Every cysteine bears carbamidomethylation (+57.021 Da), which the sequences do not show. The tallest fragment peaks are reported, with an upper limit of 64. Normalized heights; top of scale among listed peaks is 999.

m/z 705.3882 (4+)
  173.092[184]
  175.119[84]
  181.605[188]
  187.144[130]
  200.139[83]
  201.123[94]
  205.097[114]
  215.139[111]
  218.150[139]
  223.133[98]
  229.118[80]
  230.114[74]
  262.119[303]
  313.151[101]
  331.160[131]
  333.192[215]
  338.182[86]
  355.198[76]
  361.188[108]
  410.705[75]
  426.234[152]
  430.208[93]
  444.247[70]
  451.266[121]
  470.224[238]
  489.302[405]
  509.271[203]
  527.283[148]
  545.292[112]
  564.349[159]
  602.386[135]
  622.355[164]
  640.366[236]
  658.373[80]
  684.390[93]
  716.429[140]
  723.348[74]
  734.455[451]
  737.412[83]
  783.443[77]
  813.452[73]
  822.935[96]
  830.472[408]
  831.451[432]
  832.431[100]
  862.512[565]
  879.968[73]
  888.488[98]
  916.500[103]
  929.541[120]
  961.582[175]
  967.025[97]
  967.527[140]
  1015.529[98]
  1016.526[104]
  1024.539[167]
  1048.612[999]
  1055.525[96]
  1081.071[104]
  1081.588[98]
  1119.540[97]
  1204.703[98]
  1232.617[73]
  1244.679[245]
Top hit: TAGTLTIIDTGIGMTKSDLVNNLGTIAK
Match confidence: secure, 99%
Explained intensity: 42%; Bond coverage: 17 of 27; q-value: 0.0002; Measured neutral mass: 2817.524 Da; Residues whose order the peaks leave open: T1-A2, G11-M14, T15-K16, S17-L19, G24-I26, A27-K28
Annotated peaks:
  173.09 b(2)
  187.14 int(TL-CO)
  200.14 y(2)-H2O
  201.12 y(2)-NH3
  215.14 int(TL)
  218.15 y(2)
  229.12 int(ID)
  230.11 b(3)
  313.15 b(4)-H2O
  331.16 b(4)
  426.23 b(5)-H2O
  444.25 b(5)
  489.30 y(5)
  527.28 b(6)-H2O
  545.29 b(6)
  602.39 y(6)
  640.37 b(7)-H2O
  658.37 b(7)
  716.43 y(7)
  737.41 y(14)²⁺
  813.45 y(8)-NH3
  822.94 b(17)-NH3²⁺
  830.47 y(8)
  916.50 y(18)²⁺
  929.54 y(9)
  967.03 y(19)²⁺
  967.53 y(19)²⁺ iso1
  1015.53 y(20)-H2O²⁺
  1024.54 y(20)²⁺
  1081.07 y(21)²⁺
  1244.68 y(12)
Probable second peptide in the scan: GFGVSVQGIIIYR/2 at m/z 704.90, with y(1) 175.12, b(2) 205.10, b(3) 262.12, y(2) 338.18, b(4) 361.19, y(3) 451.27, y(4) 564.35, y(6) 734.46, y(7) 862.51, y(8) 961.58, y(9) 1048.61, y(11) 1204.70

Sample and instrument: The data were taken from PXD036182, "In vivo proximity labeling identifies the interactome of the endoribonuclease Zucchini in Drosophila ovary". organism=Drosophila melanogaster. Sample details: material: ovary; extract: streptavidin-enriched biotinylated peptides. The sample was digested using trypsin. Tandem mass spectra were obtained on Orbitrap Eclipse by means of HCD fragmentation.